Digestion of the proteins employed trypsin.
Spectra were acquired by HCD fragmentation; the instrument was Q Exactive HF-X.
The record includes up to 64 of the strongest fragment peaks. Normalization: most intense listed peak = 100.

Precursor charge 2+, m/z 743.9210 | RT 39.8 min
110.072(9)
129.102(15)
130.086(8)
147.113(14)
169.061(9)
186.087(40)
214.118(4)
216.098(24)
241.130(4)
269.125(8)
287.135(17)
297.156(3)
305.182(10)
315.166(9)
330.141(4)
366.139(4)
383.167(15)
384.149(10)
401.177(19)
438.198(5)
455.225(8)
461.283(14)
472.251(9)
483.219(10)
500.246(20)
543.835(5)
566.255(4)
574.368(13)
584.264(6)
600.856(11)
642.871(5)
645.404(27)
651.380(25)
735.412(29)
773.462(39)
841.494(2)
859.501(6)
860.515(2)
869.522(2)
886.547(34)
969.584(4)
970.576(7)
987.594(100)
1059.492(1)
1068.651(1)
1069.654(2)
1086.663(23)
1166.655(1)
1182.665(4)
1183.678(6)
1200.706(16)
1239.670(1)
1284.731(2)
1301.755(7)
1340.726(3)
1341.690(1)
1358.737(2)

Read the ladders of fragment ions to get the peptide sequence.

Precursor m/z = 743.9210, charge = 2+, neutral mass = 1485.827 Da.

The y ladder begins at 19.018 (water plus a proton) and is read from the C-terminus:
y1 147.113: +128.095 = K
y3 305.182: +158.069 = a mass that would fit A + S, or G + T
y4 461.283: +156.101 = R
y5 574.368: +113.085 = L/I
y6 645.404: +71.036 = A
y7 773.462: +128.058 = Q
y8 886.547: +113.085 = L/I
y9 987.594: +101.047 = T
y10 1086.663: +99.069 = V
y11 1200.706: +114.043 = N
y12 1301.755: +101.049 = T
MH+ minus the last y ion: 185.08 = a mass that would fit A + N, or G + Q

b series | from N-terminus | start H+ (1.007):
b2 186.087: +185.080 = a mass that would fit A + N, or G + Q
b3 287.135: +101.048 = T
b4 401.177: +114.042 = N
b5 500.246: +99.069 = V
b? 1182.665: +682.419 = an unresolved gap
b? 1239.670: +57.005 = G
b? 1340.726: +101.056 = T
(MH+ - H2O) less the final b ion: 128.10 = K

Together the steps give <gap 185.080>TNVTLQALRGTK, with each open stretch written as its mass. L stands for leucine or isoleucine, which have the same mass.

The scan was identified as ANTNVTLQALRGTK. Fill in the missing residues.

The gap of 185.080 is AN, calculated 185.080.
The peptide's calculated mass is 1485.826 Da.

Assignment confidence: almost certain, 99%
Fragment assignments: 129.102 = y1-H2O, 130.086 = y1-NH3, 147.113 = y1, 169.061 = b2-NH3, 186.087 = b2, 214.118 = int NV, 216.098 = int NT, 269.125 = b3-H2O, 287.135 = b3, 297.156 = int TNV-H2O, 305.182 = y3, 315.166 = int TNV, 330.141 = int NTN, 383.167 = b4-H2O, 384.149 = b4-NH3, 401.177 = b4, 461.283 = y4, 472.251 = a5, 483.219 = b5-NH3, 500.246 = b5, 543.835 = y10 2+, 574.368 = y5, 584.264 = b6-NH3, 600.856 = y11 2+, 642.871 = y12-NH3 2+, 645.404 = y6, 651.380 = y12 2+, 735.412 = prec-NH3 2+, 773.462 = y7, 869.522 = y8-NH3, 886.547 = y8, 969.584 = y9-H2O, 970.576 = y9-NH3, 987.594 = y9, 1068.651 = y10-H2O, 1086.663 = y10, 1182.665 = b11, 1183.678 = y11-NH3, 1200.706 = y11, 1239.670 = b12, 1284.731 = y12-NH3, 1301.755 = y12, 1340.726 = b13